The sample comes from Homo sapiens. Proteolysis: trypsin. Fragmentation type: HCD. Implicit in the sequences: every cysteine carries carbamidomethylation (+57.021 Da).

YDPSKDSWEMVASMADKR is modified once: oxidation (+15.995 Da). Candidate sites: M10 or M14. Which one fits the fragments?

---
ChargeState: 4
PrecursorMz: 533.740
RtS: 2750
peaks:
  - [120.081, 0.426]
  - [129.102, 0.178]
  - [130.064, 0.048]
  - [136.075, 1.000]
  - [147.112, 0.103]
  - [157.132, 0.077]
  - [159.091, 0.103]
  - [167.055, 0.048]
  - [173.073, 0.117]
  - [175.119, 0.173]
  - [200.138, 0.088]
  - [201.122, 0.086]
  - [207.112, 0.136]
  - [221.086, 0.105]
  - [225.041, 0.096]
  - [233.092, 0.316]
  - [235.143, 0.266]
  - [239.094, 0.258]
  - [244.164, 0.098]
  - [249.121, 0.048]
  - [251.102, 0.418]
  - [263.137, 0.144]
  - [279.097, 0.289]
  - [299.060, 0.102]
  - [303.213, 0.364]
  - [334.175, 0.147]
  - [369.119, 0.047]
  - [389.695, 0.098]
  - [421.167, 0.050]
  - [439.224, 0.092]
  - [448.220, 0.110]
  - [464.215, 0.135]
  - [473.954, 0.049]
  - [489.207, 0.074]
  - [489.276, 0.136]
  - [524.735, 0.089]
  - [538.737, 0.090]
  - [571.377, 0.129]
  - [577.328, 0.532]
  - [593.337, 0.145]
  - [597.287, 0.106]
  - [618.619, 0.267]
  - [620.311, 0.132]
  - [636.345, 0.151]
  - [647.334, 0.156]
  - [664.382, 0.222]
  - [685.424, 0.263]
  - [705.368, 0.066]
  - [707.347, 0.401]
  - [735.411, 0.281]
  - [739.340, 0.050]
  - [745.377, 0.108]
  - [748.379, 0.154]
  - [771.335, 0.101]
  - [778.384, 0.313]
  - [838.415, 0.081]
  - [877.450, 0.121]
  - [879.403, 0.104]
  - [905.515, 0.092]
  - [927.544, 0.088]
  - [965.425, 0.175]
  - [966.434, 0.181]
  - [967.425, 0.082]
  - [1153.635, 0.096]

y5 at 620.311, y6 at 707.347 and y7 at 778.384 can be matched with the modification on M10, but not with it on M14. So it is M10: YDPSKDSWEM(+15.99)VASMADKR.

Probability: 99%
Ion assignments: 136.075 imm(Y), 159.091 imm(W), 175.119 y1, 251.102 a2, 279.097 b2, 303.213 y2, 389.695 y7 2+, 439.224 y8 2+, 464.215 y16 4+, 489.276 y4, 618.619 y16 3+, 620.311 y5, 707.347 y6, 739.340 y13-CH4SO 2+, 771.335 y13 2+, 778.384 y7, 877.450 y8